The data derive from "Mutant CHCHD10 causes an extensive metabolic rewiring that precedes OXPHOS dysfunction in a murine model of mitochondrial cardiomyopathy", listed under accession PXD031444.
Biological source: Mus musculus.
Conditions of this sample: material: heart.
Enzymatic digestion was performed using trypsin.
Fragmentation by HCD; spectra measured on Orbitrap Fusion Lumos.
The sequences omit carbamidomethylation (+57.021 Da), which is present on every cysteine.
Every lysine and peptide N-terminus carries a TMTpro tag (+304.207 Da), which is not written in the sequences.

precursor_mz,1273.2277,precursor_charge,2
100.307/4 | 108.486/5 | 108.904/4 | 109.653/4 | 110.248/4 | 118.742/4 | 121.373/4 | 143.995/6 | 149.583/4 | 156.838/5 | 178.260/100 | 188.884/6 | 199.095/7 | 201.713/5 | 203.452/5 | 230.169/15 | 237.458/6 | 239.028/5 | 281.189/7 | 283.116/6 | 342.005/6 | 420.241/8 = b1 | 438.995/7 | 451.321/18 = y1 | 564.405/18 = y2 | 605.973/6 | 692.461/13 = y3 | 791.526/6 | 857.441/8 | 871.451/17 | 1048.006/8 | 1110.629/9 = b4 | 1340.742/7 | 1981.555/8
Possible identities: {"DEEKMELQEIQLK": "45%", "DEEKMEIQEIQLK": "45%"}
Precursor neutral mass: 2544.441 Da